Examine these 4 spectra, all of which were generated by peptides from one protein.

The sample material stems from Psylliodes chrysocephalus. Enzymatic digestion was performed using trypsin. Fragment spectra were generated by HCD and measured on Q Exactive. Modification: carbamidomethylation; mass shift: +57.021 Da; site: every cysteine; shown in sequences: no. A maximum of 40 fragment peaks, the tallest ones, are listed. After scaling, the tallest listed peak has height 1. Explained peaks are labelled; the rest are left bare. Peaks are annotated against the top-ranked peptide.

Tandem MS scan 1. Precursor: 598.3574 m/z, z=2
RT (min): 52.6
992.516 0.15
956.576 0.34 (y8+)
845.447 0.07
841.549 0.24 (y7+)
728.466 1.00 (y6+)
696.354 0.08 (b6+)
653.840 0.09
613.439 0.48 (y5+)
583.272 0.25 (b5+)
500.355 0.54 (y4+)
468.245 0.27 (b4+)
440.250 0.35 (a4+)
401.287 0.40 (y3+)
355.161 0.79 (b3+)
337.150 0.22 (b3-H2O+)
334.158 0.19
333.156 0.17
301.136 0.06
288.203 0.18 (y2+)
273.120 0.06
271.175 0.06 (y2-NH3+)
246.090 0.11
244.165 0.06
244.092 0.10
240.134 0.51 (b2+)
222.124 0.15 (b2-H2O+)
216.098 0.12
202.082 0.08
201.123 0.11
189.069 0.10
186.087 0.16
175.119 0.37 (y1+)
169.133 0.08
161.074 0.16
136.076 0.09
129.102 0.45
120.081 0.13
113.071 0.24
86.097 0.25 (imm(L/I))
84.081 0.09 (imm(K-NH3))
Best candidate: (-17.03)-QKDIDIVIIR
Estimated probability: 99%
Not ruled out: -

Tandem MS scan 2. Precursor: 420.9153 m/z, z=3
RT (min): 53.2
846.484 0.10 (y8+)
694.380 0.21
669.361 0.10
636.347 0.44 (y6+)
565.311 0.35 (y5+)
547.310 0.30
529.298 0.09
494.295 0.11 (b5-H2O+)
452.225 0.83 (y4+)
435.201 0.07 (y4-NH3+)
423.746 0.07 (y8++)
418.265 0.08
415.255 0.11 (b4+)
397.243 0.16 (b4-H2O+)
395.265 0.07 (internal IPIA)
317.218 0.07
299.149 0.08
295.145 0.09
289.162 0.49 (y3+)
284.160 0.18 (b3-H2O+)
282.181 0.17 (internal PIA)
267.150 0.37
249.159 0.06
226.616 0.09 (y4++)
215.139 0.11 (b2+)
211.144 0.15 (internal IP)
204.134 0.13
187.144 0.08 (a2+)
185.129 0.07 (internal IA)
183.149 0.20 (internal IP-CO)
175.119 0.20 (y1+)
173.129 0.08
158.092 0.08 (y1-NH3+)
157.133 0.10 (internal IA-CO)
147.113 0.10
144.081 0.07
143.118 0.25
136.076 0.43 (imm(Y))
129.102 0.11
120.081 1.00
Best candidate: ITSIPIALYGGR
Estimated probability: 99%
Not ruled out: -

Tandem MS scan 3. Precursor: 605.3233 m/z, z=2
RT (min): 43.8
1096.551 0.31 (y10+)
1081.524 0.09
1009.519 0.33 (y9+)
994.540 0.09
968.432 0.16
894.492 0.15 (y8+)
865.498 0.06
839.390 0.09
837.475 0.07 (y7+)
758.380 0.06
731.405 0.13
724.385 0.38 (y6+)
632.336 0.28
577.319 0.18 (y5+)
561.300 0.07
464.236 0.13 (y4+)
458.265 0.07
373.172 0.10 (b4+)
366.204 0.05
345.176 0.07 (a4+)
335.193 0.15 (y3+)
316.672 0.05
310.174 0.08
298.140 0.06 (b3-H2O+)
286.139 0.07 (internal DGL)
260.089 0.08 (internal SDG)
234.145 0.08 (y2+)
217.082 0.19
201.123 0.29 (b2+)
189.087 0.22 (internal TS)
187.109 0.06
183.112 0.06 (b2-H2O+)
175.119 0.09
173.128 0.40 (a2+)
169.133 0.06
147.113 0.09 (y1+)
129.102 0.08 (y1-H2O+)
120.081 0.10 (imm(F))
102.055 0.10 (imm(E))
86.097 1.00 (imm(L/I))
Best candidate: LSDGLFLETSK
Estimated probability: 99%
Not ruled out: -

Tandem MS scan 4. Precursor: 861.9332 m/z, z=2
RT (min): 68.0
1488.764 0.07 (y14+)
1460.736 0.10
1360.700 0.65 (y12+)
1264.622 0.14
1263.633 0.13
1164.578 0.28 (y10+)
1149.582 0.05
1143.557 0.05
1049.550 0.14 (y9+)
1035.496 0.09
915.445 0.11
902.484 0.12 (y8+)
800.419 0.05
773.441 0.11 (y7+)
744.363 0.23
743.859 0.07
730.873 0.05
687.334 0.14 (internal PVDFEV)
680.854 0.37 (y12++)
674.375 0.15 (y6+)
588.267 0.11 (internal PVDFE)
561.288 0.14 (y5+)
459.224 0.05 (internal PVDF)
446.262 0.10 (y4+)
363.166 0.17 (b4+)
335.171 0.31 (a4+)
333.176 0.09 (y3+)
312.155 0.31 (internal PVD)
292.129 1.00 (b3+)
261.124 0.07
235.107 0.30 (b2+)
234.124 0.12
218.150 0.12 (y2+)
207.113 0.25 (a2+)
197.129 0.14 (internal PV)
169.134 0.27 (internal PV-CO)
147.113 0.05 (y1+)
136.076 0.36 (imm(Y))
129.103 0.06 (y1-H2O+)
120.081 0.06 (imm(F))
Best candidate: YAGAPVDFEVIDIDAK
Estimated probability: 99%
Not ruled out: -

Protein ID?
Isopropylmalate dehydrogenase-like domain-containing protein (PSYICH_LOCUS4458, A0A9P0CR28).

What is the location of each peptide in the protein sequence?
ITSIPIALYGGR (39-50), YAGAPVDFEVIDIDAK (75-90), QKDIDIVIIR (154-163), LSDGLFLETSK (223-233).

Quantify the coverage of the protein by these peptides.
The peptides include 49 of the 386 residues of the protein (13%).